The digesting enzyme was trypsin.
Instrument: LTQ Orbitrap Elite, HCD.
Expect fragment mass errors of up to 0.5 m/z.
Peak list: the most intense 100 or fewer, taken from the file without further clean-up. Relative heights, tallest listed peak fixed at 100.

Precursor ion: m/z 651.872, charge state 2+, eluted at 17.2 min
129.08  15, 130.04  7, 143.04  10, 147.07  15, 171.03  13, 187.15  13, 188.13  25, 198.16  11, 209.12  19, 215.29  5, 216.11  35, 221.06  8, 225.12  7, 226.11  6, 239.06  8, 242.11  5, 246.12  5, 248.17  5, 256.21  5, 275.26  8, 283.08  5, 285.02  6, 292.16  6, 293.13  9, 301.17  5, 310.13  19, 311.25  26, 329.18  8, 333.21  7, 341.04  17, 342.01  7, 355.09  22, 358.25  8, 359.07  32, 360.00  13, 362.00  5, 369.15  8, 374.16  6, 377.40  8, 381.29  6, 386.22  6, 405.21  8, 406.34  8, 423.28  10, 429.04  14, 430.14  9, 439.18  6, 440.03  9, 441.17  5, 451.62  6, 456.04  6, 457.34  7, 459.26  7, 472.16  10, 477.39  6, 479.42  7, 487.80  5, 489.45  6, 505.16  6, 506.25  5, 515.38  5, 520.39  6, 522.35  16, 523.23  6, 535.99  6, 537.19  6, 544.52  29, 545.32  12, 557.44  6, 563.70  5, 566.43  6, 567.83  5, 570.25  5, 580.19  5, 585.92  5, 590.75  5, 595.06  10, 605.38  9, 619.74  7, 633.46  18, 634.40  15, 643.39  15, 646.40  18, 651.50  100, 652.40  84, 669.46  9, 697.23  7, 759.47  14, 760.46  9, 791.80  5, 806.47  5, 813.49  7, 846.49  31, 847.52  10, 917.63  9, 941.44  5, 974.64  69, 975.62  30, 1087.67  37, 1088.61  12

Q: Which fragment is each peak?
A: {"147.07": "y1+ +K", "275.26": "y2+ +K", "374.16": "y3+ +V", "545.32": "y5+ +GN", "646.40": "y6+ +T", "759.47": "y7+ +L", "846.49": "y8+ +S", "917.63": "y9+ +A", "459.26": "y9++", "974.64": "y10+ +G", "487.80": "y10++", "1087.67": "y11+ +L", "544.52": "y11++", "595.06": "y12++ +T", "216.11": "b2+ +NT", "329.18": "b3+ +L", "386.22": "b4+ +G", "457.34": "b5+ +A", "129.08": "y1-H2O+", "585.92": "y12-H2O++", "198.16": "b2-H2O+", "311.25": "b3-H2O+", "369.15": "b4-NH3+", "439.18": "b5-H2O+", "188.13": "a2+", "301.17": "a3+", "358.25": "a4+", "847.52": "y8+ M+1", "975.62": "y10+ M+1", "1088.61": "y11+ M+1"}

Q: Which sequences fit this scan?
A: NTLGASLTGNVKK, probability 99%

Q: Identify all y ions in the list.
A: y1, y2, y3, y5, y6, y7, y8, y9, y10, y11 and y12.

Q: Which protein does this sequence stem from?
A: Oligopeptidase F (Ccel_3460, B8I285, Ruminiclostridium cellulolyticum), residues 232 to 244.

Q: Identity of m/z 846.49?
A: The peak at m/z 846.49 is the ion y8+, which here means the last 8 residues (SLTGNVKK), charge 1+.